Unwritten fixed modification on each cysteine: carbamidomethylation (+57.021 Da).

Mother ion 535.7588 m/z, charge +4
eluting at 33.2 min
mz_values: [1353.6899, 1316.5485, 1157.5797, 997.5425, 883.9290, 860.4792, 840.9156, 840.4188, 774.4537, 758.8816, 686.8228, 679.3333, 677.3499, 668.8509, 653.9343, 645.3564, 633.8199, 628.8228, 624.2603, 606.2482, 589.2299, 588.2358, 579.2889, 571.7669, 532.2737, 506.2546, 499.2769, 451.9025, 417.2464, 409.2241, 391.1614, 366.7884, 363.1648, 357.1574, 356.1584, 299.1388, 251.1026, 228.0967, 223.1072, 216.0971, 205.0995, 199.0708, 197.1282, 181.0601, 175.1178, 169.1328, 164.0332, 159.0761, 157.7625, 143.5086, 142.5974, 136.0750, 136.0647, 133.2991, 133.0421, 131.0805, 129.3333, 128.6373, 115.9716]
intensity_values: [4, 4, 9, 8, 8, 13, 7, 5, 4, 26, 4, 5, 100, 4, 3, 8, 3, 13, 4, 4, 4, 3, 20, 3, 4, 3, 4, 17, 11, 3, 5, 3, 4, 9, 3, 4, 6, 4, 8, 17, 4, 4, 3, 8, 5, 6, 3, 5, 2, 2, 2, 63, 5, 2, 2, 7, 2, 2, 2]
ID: SQSASYYPVCHSKLDLER
P(correct): 99%
Other contenders: none in contention
Theoretical neutral mass: 2139.0055 Da | Precursor error: +0.3 ppm | Matched intensity: 81% | Bonds covered: 13 of 17 | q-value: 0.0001 | Protein: Protein TANC2 (TANC2, Q9HCD6) | Protein's organism: Homo sapiens | Observed mass: 2139.006 Da | Order taken from the database: S1-Q2, S3-A4, S12-K13, L16-E17
Marked peaks: 677.3499 = y11++ | 136.0750 = imm. Y | 758.8816 = y12++ | 579.2889 = y9++ | 216.0971 = b2 | 451.9025 = y11+++ | 628.8228 = y10++ | 860.4792 = y7 | 417.2464 = y3 | 357.1574 = internal-PVC | 1157.5797 = y9 | 223.1072 = internal-SY-CO | 883.9290 = y14++ | 997.5425 = y8 | 645.3564 = y5 | 131.0805 = internal-SA-CO | 840.9156 = y13++ isotope | 169.1328 = internal-PV-CO | 251.1026 = internal-SY | 840.4188 = y13++ | 175.1178 = y1 | 159.0761 = internal-SA | 499.2769 = y8++ | 199.0708 = b2-NH3 | 1353.6899 = y11 | 624.2603 = b6 | 606.2482 = b6-H2O | 532.2737 = y4 | 506.2546 = y12+++ | 356.1584 = b4-H2O | 197.1282 = internal-PV | 133.0421 = imm. C(cam)

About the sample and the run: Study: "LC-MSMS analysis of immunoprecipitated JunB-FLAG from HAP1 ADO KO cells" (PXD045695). Organism of origin: Homo sapiens. Flag-Trap immunoprecipitation of JUNB-FLAG, on-bead reduction (DTT), alkylation (chloroacetamide), overnight Arg-C digestion, C18 desalting; nanoLC (Ultimate 3000, EASY-spray) coupled to Orbitrap Eclipse, label-free DDA. Sample conditions: strain: HAP1; material: cells; genotype: ADO knockout, transfected with JUNB-FLAG plasmid; health: chronic myelogenous leukemia derived cell line; treatment: non-targeting control siRNA; dose: 25 nM siRNA; medium: IMDM; extract: JUNB-FLAG immunoprecipitation (Flag-Trap), Arg-C digest. Fragmentation was carried out by HCD, with Orbitrap Eclipse as the instrument.